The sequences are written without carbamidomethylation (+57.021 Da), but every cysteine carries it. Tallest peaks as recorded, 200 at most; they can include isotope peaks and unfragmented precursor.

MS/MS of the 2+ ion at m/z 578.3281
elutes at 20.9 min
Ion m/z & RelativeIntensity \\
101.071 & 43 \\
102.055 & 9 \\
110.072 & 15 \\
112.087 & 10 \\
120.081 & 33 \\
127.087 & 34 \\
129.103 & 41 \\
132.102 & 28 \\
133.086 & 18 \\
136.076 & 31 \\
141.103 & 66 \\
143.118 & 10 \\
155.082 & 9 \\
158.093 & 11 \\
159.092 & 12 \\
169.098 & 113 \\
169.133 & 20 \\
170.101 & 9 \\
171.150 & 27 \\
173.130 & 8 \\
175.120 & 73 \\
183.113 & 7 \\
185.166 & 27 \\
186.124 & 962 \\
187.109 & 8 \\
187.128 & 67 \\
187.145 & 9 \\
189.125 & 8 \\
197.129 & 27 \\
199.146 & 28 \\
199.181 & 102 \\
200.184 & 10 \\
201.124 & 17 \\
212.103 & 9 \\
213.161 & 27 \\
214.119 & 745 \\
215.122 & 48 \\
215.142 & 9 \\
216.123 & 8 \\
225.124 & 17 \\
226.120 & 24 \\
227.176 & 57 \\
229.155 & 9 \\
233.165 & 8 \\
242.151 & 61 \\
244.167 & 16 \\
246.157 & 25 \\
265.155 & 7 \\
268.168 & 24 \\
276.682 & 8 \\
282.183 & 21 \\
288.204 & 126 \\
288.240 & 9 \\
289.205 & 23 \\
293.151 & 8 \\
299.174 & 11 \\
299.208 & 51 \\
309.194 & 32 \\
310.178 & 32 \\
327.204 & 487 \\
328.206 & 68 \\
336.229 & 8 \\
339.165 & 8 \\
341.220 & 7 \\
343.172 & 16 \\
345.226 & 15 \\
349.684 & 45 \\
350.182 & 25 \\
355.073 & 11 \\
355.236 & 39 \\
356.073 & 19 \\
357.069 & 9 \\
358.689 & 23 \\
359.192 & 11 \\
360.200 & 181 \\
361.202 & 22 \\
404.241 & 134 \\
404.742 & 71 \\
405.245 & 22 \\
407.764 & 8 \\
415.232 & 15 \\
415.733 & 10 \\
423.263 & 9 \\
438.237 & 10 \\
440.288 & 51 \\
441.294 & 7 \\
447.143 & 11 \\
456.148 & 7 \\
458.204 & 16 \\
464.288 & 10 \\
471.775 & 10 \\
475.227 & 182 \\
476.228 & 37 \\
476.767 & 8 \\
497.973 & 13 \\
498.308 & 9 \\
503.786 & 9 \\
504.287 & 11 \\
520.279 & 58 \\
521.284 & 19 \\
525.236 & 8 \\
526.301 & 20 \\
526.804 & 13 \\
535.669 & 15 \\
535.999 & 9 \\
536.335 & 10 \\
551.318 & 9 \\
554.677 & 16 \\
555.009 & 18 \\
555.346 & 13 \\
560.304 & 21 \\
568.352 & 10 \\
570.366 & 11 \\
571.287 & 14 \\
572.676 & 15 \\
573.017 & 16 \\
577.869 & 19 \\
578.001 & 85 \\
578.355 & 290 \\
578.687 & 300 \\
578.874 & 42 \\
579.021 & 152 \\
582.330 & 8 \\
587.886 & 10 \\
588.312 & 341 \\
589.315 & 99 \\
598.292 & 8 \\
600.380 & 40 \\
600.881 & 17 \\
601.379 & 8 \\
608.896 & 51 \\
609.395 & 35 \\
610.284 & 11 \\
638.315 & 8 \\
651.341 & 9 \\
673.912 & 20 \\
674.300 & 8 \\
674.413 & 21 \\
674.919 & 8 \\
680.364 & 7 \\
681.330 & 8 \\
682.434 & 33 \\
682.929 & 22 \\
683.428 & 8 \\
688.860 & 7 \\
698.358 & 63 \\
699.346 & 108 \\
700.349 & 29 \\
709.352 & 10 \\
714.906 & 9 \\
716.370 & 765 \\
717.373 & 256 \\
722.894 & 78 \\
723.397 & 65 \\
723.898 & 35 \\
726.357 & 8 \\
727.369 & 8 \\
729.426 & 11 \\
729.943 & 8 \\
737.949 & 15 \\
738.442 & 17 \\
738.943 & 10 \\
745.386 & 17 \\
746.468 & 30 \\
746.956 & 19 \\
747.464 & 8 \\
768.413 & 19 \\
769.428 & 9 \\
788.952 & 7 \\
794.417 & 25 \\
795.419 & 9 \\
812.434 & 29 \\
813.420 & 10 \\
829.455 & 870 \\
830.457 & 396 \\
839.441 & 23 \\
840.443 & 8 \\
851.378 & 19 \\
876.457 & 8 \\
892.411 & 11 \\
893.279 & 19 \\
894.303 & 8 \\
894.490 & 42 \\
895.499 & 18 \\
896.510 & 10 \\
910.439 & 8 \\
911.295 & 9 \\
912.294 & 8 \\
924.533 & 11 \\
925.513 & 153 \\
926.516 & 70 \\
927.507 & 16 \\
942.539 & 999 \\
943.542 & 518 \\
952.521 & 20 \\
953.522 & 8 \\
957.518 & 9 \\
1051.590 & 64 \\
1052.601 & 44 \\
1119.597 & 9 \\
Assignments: Imm-Q 101.071 | Imm-R-17 112.087 | y1-17 158.093 | y1 175.120 | internal VI-28 185.166 | a2 186.124 | a2 M+1 187.128 | internal IL-28 199.181 | internal IL-28 M+1 200.184 | internal VI 213.161 | b2 214.119 | b2 M+1 215.122 | b2 M+2 216.123 | internal IL 227.176 | internal LQ 242.151 | y2 246.157 | a3 299.208 | b3-18 309.194 | b3-17 310.178 | b3 327.204 | b3 M+1 328.206 | y3-17 343.172 | y6-18(2+) 349.684 | y6-18(2+) M+1 350.182 | internal ILQ 355.236 | y6(2+) 358.689 | y6(2+) M+1 359.192 | y3 360.200 | y3 M+1 361.202 | y7(2+) 415.232 | y7(2+) M+1 415.733 | b4-17 423.263 | b4 440.288 | b4 M+1 441.294 | y4-17 458.204 | y8(2+) 471.775 | y4 475.227 | y4 M+1 476.228 | b5-17 551.318 | b5 568.352 | y5-17 571.287 | y5 588.312 | y5 M+1 589.315 | y6-18 698.358 | y6-17 699.346 | y6-17 M+1 700.349 | y6 716.370 | y6 M+1 717.373 | y7-17 812.434 | y7 829.455 | y7 M+1 830.457 | y8-18 924.533 | y8-17 925.513 | y8-17 M+1 926.516 | y8 942.539 | y8 M+1 943.542
Top hit: NVILQIDNAR
How sure: 0.50
Next best: NVLLQIDNAR - 0.50
Leucine and isoleucine cannot be told apart here.

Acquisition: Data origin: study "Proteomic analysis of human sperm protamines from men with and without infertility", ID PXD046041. The sample comes from Homo sapiens. The sample: material: sperm; extract: acid-extracted protamines, gel bands of protamine 1 and 2. The peptides come from proteins digested with trypsin. Instrument = Orbitrap Fusion Lumos.